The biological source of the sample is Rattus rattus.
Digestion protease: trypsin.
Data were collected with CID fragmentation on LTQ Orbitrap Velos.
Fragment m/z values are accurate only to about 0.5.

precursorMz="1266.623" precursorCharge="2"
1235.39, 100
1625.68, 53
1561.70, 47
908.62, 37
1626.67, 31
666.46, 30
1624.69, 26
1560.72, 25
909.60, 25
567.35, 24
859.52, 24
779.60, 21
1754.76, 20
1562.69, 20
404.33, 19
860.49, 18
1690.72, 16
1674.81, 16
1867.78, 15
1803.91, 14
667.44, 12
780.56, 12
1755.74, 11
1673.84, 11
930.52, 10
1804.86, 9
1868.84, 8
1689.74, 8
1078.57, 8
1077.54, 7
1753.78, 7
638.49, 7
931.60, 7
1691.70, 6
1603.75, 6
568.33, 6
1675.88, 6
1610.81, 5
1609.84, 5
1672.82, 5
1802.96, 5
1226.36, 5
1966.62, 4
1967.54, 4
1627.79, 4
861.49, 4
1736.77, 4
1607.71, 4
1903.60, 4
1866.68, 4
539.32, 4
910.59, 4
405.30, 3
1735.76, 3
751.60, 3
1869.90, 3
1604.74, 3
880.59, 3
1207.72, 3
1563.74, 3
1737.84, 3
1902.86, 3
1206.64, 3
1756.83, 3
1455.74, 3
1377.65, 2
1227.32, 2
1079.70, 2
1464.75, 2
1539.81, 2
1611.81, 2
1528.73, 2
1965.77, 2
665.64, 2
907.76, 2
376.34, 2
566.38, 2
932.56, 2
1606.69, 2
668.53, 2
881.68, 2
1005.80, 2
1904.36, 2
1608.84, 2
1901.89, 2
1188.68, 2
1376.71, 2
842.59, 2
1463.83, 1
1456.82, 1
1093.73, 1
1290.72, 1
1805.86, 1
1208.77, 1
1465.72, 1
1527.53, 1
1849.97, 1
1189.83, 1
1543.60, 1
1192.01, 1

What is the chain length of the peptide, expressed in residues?
19 residues long.

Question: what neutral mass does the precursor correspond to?
It comes to 2531.231 Da, via (m/z − 1.00728) × 2.

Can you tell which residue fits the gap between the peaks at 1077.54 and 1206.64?
Between the peaks lies a gap of 129.10, matching glutamate (E), for which the residue mass is 129.04.

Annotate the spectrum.
y7 (859.52); y8 (930.52); y9 (1077.54); y10 (1206.64); y14 (1624.69); y15 (1753.78); b1 (404.33); b2 (567.35); b3 (666.46); b4 (779.60); b5 (908.62); b10 (1455.74); b12 (1673.84); y14-NH3 (1607.71); y15-H2O (1735.76); y15-NH3 (1736.77); a1 (376.34); a3 (638.49); a4 (751.60); a5 (880.59); b1 13C (405.30); b2 13C (568.33); b3 13C (667.44); b4 13C (780.56); b5 13C (909.60); y8 13C (931.60); b10 13C (1456.82); y14-NH3 13C (1608.84); y15-NH3 13C (1737.84)

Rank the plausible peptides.
(+304.21)-VYVIEPSSM(+15.99)EFAPC(+57.02)QVEAR (0.99)